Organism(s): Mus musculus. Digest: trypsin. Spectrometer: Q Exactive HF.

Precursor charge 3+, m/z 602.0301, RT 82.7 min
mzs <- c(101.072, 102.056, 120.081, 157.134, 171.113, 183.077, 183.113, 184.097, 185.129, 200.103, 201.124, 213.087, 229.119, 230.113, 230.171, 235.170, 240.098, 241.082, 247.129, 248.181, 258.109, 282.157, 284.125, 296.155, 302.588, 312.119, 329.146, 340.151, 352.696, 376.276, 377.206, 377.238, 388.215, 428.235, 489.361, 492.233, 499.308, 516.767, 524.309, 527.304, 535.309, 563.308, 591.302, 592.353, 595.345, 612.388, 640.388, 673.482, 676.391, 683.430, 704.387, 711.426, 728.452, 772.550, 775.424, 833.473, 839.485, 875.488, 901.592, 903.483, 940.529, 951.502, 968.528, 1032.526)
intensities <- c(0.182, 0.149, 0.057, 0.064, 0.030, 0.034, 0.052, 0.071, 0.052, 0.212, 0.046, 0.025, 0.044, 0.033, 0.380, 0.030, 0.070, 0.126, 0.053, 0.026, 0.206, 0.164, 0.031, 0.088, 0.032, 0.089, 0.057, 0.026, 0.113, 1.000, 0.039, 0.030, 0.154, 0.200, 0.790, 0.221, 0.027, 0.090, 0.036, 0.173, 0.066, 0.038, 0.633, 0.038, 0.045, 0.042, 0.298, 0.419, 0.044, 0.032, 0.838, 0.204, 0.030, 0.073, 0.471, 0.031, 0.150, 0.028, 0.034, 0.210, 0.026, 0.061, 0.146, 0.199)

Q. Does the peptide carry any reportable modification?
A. Yes, it carries a TMT 6/10/11-plex tag on the N-terminus, oxidation on M1 and a TMT 6/10/11-plex tag on K12.

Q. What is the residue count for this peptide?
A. A total of 12 residues.

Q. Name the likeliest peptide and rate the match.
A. (+229.16)-M(+15.99)DVLAQEVALLK(+229.16) (prob. 99%)

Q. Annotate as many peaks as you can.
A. 376.276 y1; 489.361 y2; 673.482 y4; 772.550 y5; 901.592 y6; 377.206 b1; 492.233 b2; 591.302 b3; 704.387 b4; 775.424 b5; 903.483 b6; 1032.526 b7; 428.235 b2-CH4SO; 527.304 b3-CH4SO; 640.388 b4-CH4SO; 711.426 b5-CH4SO; 839.485 b6-CH4SO; 968.528 b7-CH4SO; 563.308 a3; 676.391 a4; 875.488 a6; 157.134 internal-LA-CO; 171.113 internal-VA; 185.129 internal-LA; 200.103 internal-AQ; 201.124 internal-EV-CO; 229.119 internal-EV; 230.113 internal-QE-CO; 240.098 internal-QE-H2O; 258.109 internal-QE; 329.146 internal-AQE; 101.072 Imm-Q; 102.056 Imm-E; 230.171 intact tag

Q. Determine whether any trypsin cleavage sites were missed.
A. Missed cleavages: none.

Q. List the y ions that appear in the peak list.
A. y1, y2, y4, y5 and y6.